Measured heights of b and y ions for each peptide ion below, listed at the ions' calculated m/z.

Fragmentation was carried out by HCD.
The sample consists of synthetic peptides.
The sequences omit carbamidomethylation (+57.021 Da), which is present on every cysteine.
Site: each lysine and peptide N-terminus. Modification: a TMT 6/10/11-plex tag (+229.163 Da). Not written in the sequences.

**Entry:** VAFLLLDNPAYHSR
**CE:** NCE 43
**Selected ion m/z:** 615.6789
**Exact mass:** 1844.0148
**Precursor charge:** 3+
M/Z	Relative [%]	label
175.1190	35	y1
262.1510	10	y2
329.2386	27	b1
365.6852	7	y6^2+
399.2099	15	y3
400.2757	59	b2
547.3442	100	b3
562.2732	27	y4
633.3104	19	y5
660.4282	87	b4
730.3631	33	y6
773.5123	25	b5
844.4060	12	y7
886.5963	3	b6
959.4330	8	y8
1001.6233	3	b7
//

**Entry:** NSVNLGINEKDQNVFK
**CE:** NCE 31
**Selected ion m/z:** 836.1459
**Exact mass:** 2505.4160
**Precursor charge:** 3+
M/Z	Relative [%]	label
376.2757	100	y1
814.4620	50	b6
821.9619	50	b11^2+
864.5141	50	y5
//

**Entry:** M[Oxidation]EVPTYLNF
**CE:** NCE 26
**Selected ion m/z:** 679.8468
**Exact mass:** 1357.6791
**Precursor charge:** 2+
M/Z	Relative [%]	label
166.0863	7	y1
280.1292	28	y2
393.2133	10	y3
506.2482	6	b2
605.3166	63	b3
754.3770	7	y6
803.4171	50	b5
966.4804	100	b6
1079.5645	61	b7
//

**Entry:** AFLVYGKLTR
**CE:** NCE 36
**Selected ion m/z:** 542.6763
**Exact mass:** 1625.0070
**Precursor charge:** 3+
M/Z	Relative [%]	label
175.1190	89	y1
276.1666	7	y2
301.2073	36	b1
373.7579	2	y4^2+
389.2507	6	y3
402.2687	10	y5^2+
448.2757	50	b2
483.8003	19	y6^2+
533.3345	21	y7^2+
561.3598	100	b3
589.8766	23	y8^2+
619.3891	61	b7^2+
660.4282	71	b4
663.4108	58	y9^2+
675.9311	38	b8^2+
726.4550	60	b9^2+
746.5086	3	y4
803.5300	18	y5
823.4915	9	b5
880.5130	4	b6
966.5934	31	y6
1065.6617	19	y7
1178.7458	8	y8
1325.8143	3	y9
//

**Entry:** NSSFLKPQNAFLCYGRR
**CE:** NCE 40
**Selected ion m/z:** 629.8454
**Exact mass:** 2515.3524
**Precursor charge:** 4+
M/Z	Relative [%]	label
175.1190	57	y1
194.6244	2	y3^2+
276.1561	4	y4^2+
331.2201	3	y2
344.2131	10	b1
388.2415	4	y3
412.7134	5	y6^2+
431.2452	7	b2
486.2476	2	y7^2+
518.2772	20	b3
521.7662	3	y8^2+
551.3049	5	y4
568.3474	100	b6^2+
665.3456	31	b4
680.9031	14	b8^2+
691.3433	16	y11^2+
711.3355	7	y5
725.0561	3	y16^3+
737.9246	19	b9^2+
773.4431	20	b10^2+
778.4297	18	b5
781.4208	9	b16^3+
846.9773	6	b11^2+
926.5143	3	y13^2+
971.4880	5	y7
1093.5770	5	b15^2+
1156.5680	3	y9
1381.6793	4	y11
//

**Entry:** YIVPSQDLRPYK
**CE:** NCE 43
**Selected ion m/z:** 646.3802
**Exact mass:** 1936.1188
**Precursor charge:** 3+
M/Z	Relative [%]	label
318.6996	13	y3^2+
376.2757	44	y1
393.2336	93	b1
396.7501	5	y4^2+
453.2921	80	y5^2+
506.3176	100	b2
539.3391	23	y2
605.3860	86	b3
618.3509	6	y8^2+
636.3918	85	y3
651.3744	3	b9^2+
666.8773	24	y9^2+
716.4115	9	y10^2+
772.9536	4	y11^2+
789.4708	7	b5
905.5770	15	y5
1032.5563	10	b7
1145.6404	3	b8
1235.6946	3	y8
1332.7473	23	y9
1431.8157	3	y10
//

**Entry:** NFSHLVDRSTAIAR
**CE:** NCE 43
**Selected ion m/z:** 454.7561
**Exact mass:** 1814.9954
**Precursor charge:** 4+
M/Z	Relative [%]	label
175.1190	58	y1
246.1561	13	y2
344.2131	100	b1
358.1899	12	b4^2+
359.2401	10	y3
387.7327	27	y7^2+
400.2225	1	b8^3+
413.5703	2	y11^3+
414.7319	3	b5^2+
430.2773	13	y4
445.2462	6	y8^2+
491.2816	62	b2
494.7803	28	y9^2+
521.7796	2	b7^2+
531.3250	8	y5
551.3224	36	y10^2+
578.3136	59	b3
618.3569	19	y6
619.8518	5	y11^2+
643.3462	3	b9^2+
663.3679	2	y12^2+
927.5250	2	b6
//

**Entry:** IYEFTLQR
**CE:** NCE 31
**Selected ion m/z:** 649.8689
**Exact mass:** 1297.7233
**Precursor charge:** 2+
M/Z	Relative [%]	label
175.1190	83	y1
303.1775	6	y2
343.2543	66	b1
416.2616	5	y3
506.3176	19	b2
517.3093	5	y4
635.3602	56	b3
664.3777	44	y5
782.4286	41	b4
793.4203	23	y6
883.4763	77	b5
956.4836	100	y7
996.5604	37	b6
1124.6189	39	b7
//

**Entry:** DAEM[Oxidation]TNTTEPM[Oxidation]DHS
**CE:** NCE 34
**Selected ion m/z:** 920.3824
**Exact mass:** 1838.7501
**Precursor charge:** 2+
M/Z	Relative [%]	label
243.1088	81	y2
345.1971	43	b1
358.1357	33	y3
416.2343	19	b2
505.1711	9	y4
545.2769	49	b3
602.2239	100	y5
692.3123	17	b4
731.2665	6	y6
793.3599	9	b5
832.3141	6	y7
907.4029	14	b6
1008.4506	16	b7
1047.4048	4	y9
1109.4982	19	b8
1238.5408	57	b9
//

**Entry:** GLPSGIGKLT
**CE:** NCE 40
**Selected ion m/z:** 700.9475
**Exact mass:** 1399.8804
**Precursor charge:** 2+
M/Z	Relative [%]	label
120.0655	2	y1
287.1917	100	b1
400.2757	75	b2
497.3285	3	b3
501.3133	1	y8^2+
584.3605	7	b4
584.8763	19	b8^2+
590.4075	5	y3
641.3820	13	b5
647.4290	20	y4
754.4661	7	b6
760.5130	3	y5
811.4875	4	b7
817.5345	7	y6
904.5665	5	y7
1001.6193	25	y8
1114.7034	2	y9
//